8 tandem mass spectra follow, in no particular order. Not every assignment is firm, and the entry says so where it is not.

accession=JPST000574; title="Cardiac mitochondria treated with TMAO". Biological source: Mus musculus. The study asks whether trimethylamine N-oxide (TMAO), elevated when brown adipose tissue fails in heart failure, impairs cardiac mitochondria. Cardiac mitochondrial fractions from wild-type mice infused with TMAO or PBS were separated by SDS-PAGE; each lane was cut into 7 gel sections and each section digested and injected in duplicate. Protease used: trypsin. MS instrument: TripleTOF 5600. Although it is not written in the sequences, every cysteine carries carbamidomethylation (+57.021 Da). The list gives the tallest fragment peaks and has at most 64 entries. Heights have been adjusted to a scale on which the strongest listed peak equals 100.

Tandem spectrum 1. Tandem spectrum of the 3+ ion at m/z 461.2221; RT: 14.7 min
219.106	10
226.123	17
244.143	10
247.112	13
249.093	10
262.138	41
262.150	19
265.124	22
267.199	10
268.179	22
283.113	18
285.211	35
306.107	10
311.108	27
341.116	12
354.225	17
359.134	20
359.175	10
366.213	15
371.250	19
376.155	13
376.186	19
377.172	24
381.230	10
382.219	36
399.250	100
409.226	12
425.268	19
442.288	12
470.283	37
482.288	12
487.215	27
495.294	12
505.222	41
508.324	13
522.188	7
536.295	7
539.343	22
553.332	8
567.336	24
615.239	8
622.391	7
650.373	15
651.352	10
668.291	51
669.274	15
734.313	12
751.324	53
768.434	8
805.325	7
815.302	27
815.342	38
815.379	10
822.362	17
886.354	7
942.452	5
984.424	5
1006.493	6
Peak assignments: 262.138 -> y2; 376.186 -> y3; 505.222 -> y4; 668.291 -> y5; 886.354 -> y7; 399.250 -> b3; 567.336 -> b5; 1006.493 -> b8; 487.215 -> y4-H2O; 751.324 -> y6-CH4SO; 822.362 -> y7-CH4SO; 268.179 -> b2-NH3; 381.230 -> b3-H2O; 382.219 -> b3-NH3; 650.373 -> b6-CH4SO; 371.250 -> a3; 539.343 -> a5; 522.188 -> YEND internal
Putative peptide: RKNPAM(+15.99)YENDK
Chance of being right: 99%
Other candidates: -
Precursor mass error: -0.8 ppm
Explained intensity: 47%
Cleavages seen: 7 of 10
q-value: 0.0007
Organism: Mus musculus
Order not fixed by the main ion series: R1-N3, D10-K11

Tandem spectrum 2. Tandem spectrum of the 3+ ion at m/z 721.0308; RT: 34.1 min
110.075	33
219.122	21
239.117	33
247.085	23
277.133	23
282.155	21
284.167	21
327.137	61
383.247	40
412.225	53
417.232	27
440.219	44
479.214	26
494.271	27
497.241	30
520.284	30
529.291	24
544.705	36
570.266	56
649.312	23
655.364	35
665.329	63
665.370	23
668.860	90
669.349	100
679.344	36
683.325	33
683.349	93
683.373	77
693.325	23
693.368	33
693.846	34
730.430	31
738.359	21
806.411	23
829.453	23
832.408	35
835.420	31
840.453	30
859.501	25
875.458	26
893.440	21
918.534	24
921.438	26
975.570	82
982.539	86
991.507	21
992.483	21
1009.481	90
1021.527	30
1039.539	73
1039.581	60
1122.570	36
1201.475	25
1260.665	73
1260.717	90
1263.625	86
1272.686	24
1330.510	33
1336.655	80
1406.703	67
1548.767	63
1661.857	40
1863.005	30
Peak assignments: 383.247 -> y3; 982.539 -> y8; 1039.581 -> y9; 520.284 -> y9 2+; 239.117 -> b2; 570.266 -> b5; 683.349 -> b6; 1009.481 -> b10; 1122.570 -> b11; 975.570 -> y9-CH4SO; 655.364 -> a6
Putative peptide: HTVTMIPGDGIGPELM(+15.99)LHVK
Chance of being right: 90%
Other candidates: -
Precursor mass error: -16.9 ppm
Explained intensity: 24%
Cleavages seen: 7 of 19
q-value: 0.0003
Organism: Mus musculus
Order not fixed by the main ion series: H1-T2, V3-M5, P7-G10, P13-L17, H18-K20

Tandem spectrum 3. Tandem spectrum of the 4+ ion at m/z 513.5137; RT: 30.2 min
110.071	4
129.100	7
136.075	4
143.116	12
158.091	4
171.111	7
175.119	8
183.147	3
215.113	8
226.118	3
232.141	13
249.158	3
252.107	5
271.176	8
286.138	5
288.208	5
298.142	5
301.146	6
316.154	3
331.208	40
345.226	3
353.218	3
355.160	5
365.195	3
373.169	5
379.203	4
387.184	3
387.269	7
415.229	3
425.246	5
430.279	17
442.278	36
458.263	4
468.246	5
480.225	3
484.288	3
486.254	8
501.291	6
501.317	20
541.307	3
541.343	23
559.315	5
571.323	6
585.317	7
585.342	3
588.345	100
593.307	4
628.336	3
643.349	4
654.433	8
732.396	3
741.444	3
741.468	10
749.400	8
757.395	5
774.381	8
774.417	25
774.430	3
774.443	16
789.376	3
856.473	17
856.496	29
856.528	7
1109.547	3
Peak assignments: 175.119 -> y1; 232.141 -> y2; 331.208 -> y3; 430.279 -> y4; 559.315 -> y5; 774.417 -> y7; 1109.547 -> b9; 158.091 -> y1-NH3; 215.113 -> y2-NH3; 541.307 -> y5-H2O; 757.395 -> y7-NH3; 379.203 -> y7-NH3 2+; 365.195 -> IHN internal; 480.225 -> DIHN internal; 110.071 -> immonium H
Putative peptide: SDKWIDIHNPATNEVVGR
Chance of being right: 90%
Other candidates: -
Precursor mass error: +1.2 ppm
Explained intensity: 24%
Cleavages seen: 7 of 17
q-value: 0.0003
Organism: Mus musculus
Order not fixed by the main ion series: S1-N9, P10-A11, T12-N13

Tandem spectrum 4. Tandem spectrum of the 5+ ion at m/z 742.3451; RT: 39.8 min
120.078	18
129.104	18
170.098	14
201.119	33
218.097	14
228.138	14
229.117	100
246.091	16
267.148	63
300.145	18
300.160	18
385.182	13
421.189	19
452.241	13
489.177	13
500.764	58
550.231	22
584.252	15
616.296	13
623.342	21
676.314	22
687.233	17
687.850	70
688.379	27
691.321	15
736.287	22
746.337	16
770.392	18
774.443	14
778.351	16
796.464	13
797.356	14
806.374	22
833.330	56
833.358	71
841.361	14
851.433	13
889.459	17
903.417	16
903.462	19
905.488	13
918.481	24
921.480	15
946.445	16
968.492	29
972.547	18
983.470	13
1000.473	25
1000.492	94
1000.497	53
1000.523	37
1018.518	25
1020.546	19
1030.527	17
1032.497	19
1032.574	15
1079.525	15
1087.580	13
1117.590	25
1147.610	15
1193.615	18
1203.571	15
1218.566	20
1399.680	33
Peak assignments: 421.189 -> y3; 550.231 -> y4; 736.287 -> y6; 833.358 -> y7; 946.445 -> y8; 797.356 -> y13 2+; 1203.571 -> y31 3+; 229.117 -> b2; 300.160 -> b3; 129.104 -> y1-H2O; 201.119 -> a2; 120.078 -> immonium F
Putative peptide: VEAVNMAEGIIHDTETKM(+15.99)EEFKDQLPADECNK
Chance of being right: 45%
Other candidates: VEAVNM(+15.99)AEGIIHDTETKMEEFKDQLPADECNK (40%)
Positional isomers that this scan does not fully resolve.
Organism: Mus musculus

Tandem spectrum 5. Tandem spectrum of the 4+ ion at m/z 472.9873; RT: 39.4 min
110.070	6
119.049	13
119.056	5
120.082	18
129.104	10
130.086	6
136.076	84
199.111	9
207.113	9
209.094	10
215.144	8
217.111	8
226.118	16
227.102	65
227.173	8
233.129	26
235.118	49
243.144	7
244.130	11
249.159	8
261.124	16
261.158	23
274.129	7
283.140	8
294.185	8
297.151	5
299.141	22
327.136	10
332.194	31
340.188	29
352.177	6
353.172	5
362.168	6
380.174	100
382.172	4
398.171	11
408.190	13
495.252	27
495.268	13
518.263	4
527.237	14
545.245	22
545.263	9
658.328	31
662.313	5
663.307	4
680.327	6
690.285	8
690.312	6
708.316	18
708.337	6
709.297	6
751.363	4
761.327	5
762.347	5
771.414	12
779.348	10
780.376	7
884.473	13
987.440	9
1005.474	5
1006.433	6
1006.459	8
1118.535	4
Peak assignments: 261.158 -> y2; 332.194 -> y3; 495.252 -> y4; 658.328 -> y5; 771.414 -> y6; 884.473 -> y7; 235.118 -> b2; 545.245 -> b4; 708.316 -> b5; 779.348 -> b6; 1118.535 -> b9; 129.104 -> y1-H2O; 130.086 -> y1-NH3; 243.144 -> y2-H2O; 244.130 -> y2-NH3; 217.111 -> b2-H2O; 380.174 -> b3-H2O; 527.237 -> b4-H2O; 690.312 -> b5-H2O; 761.327 -> b6-H2O; 987.440 -> b8-H2O; 751.363 -> a6; 209.094 -> PE-H2O internal; 227.102 -> PE internal; 233.129 -> PY-CO internal; 261.124 -> PY internal; 299.141 -> YY-CO internal; 327.136 -> YY internal; 340.188 -> PEL internal; 398.171 -> YYA internal; 408.190 -> PYF internal; 110.070 -> immonium H; 120.082 -> immonium F; 136.076 -> immonium Y
Putative peptide: HPYFYAPELLYYANK
Chance of being right: 99%
Other candidates: -
Precursor mass error: +0.3 ppm
Explained intensity: 77%
Cleavages seen: 10 of 14
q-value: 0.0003
Organism: Bos taurus
Order not fixed by the main ion series: H1-P2, Y3-F4, P7-E8, N14-K15

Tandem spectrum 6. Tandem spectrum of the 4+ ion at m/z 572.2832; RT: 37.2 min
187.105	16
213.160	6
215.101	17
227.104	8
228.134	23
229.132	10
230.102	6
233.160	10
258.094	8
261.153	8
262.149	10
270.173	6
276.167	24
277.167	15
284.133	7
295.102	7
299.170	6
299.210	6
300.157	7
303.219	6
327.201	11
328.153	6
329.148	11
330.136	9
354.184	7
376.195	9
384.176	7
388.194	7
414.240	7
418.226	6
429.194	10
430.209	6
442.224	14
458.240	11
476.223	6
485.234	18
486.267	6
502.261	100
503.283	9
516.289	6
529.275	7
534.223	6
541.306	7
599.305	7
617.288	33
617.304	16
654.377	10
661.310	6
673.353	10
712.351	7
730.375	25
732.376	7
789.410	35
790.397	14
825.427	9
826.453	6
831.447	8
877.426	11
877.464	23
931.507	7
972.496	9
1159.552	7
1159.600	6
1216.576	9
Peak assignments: 303.219 -> y2; 732.376 -> y5; 789.410 -> y6; 1159.552 -> y9; 1216.576 -> y10; 215.101 -> b2; 329.148 -> b4; 442.224 -> b5; 541.306 -> b6; 654.377 -> b7; 187.105 -> a2
Putative peptide: DVGGIVLANACGPCIGQWDRK
Chance of being right: 99%
Other candidates: -
Precursor mass error: -0.4 ppm
Explained intensity: 18%
Cleavages seen: 10 of 20
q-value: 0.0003
Organism: Mus musculus
Order not fixed by the main ion series: D1-V2, A8-C11, P13-I15, Q17-D19, R20-K21

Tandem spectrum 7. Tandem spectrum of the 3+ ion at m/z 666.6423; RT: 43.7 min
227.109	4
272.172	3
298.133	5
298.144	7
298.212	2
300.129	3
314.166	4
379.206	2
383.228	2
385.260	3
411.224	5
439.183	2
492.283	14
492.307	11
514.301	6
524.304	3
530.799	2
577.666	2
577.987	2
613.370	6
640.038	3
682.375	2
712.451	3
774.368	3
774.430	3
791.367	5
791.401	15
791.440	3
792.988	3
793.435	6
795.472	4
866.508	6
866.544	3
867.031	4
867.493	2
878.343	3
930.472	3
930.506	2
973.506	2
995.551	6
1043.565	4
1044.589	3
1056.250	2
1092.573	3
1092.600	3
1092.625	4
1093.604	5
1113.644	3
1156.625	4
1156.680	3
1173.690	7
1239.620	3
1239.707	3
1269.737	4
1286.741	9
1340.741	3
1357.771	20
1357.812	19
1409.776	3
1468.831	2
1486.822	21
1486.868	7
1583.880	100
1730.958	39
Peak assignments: 272.172 -> y2; 385.260 -> y3; 514.301 -> y4; 613.370 -> y5; 973.506 -> y8; 878.343 -> b7; 795.472 -> y7-CH4SO
Putative peptide: NDEYENLFNM(+15.99)VVEIPR
Chance of being right: 90%
Other candidates: -
Precursor mass error: -7.5 ppm
Explained intensity: 6%
Cleavages seen: 6 of 15
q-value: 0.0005
Organism: Mus musculus
Order not fixed by the main ion series: N1-L7, N9-V11, P15-R16

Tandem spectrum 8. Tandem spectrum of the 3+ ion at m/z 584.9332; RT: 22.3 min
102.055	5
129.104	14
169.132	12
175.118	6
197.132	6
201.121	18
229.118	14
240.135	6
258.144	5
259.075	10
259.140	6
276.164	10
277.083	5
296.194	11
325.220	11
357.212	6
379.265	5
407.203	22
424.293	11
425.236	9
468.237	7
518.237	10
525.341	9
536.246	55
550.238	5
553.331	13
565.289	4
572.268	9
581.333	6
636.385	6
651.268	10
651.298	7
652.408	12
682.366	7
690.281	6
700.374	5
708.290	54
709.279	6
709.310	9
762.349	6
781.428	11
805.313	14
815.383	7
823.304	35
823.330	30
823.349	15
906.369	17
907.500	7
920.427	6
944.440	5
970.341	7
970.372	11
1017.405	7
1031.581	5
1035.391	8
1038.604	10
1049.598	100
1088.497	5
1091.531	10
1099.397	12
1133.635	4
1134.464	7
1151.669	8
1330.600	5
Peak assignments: 175.118 -> y1; 276.164 -> y2; 407.203 -> y3; 536.246 -> y4; 651.268 -> y5; 708.290 -> y6; 259.140 -> y2-NH3; 518.237 -> y4-H2O; 690.281 -> y6-H2O; 102.055 -> immonium E
Putative peptide: IQGGSVVEM(+15.99)QGDEMTR
Chance of being right: 90%
Other candidates: -
Precursor mass error: -2.3 ppm
Explained intensity: 23%
Cleavages seen: 6 of 15
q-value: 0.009
Organism: Mus musculus
Order not fixed by the main ion series: I1-Q10